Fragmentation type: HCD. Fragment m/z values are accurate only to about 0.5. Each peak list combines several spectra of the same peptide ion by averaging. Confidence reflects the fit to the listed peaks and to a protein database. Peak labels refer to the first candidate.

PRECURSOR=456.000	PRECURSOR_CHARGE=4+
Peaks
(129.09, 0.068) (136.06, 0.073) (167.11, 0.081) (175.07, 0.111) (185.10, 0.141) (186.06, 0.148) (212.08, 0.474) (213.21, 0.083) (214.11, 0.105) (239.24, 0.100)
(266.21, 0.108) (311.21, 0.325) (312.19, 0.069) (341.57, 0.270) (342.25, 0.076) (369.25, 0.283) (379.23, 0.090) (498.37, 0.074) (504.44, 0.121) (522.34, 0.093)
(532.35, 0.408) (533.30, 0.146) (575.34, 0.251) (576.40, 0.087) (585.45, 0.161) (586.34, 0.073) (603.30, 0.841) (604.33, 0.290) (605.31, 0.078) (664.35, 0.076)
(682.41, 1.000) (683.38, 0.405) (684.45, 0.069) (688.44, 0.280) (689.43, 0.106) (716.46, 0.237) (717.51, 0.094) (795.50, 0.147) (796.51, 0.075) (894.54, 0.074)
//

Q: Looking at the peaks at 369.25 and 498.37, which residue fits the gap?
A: Observed 129.12, residue mass 129.04, matched to glutamate (E).

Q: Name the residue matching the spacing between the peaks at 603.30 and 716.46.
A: It works out to 113.16, which fits leucine or isoleucine (L/I) (residue mass 113.08).

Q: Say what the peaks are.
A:
175.07,y1
185.10,y3^2
214.11,y2-H2O
239.24,b2-NH3
369.25,y3
498.37,y4
532.35,b4
533.30,b4 M+1
585.45,y5 or b5-H2O
603.30,b5
604.33,b5 M+1
664.35,y6-H2O
682.41,y6
683.38,y6 M+1
688.44,a6
716.46,b6
717.51,b6 M+1
894.54,y8

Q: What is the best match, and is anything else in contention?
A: VRFEAIPNVIPSEHGR - very high